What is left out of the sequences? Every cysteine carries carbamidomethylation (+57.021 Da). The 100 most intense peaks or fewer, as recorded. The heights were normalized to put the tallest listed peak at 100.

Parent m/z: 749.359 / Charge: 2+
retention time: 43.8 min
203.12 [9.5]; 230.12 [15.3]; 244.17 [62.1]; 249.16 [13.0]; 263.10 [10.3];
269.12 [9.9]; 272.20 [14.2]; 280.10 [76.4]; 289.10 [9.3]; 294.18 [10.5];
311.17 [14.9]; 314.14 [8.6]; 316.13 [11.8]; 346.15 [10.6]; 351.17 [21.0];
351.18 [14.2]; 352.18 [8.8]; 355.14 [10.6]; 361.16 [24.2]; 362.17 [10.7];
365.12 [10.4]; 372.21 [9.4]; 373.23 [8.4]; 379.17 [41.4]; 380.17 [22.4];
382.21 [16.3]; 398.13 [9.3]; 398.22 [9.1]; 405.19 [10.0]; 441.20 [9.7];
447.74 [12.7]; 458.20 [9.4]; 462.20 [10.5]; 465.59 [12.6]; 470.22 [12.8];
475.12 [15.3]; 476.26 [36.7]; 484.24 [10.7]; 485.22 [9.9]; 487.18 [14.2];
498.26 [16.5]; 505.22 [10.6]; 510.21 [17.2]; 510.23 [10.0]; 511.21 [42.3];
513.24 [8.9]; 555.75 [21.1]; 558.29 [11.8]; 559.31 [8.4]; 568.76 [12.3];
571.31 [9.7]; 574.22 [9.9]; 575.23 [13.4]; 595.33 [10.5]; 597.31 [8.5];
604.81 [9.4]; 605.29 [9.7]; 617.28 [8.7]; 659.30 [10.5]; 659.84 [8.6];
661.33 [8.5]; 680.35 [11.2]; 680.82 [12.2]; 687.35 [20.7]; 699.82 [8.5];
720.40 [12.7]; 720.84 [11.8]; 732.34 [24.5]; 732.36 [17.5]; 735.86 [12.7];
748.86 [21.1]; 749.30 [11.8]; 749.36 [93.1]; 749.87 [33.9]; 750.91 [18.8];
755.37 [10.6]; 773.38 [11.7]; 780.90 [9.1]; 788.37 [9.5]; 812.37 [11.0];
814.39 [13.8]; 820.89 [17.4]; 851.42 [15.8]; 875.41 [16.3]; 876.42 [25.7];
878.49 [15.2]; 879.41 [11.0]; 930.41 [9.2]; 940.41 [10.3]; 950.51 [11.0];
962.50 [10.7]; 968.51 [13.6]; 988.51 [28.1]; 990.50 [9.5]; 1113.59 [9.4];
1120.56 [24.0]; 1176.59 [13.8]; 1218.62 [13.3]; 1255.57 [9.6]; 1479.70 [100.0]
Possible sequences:
1. [Formyl]-HNVMISTEWGAPK (prob. 80%)
Assigned peaks:
244.17: y2
558.29: y5
687.35: y6
875.41: y8
988.51: y9
1218.62: y11
280.10: b2
379.17: b3
510.21: b4
940.41: b8
361.16: b3-H2O
605.29: b5-H2O
462.20: b8-NH3(2+)
351.17: a3
749.36: prec(2+)
352.18: a3+i
362.17: b3-H2O+i
749.87: prec(2+)+i

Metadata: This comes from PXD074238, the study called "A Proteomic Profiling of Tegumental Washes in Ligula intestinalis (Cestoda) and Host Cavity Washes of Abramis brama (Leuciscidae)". The study characterises the host–parasite interface between Ligula intestinalis plerocercoids and their fish host, the common bream. Proteomes of tegumental washes from the parasite surface and of body cavity washes from infected and uninfected bream were compared, with each sample run in duplicate. Sample conditions: extract: PBS wash with protease inhibitors. Proteins were cut into peptides with trypsin. Spectra were acquired on timsTOF Pro.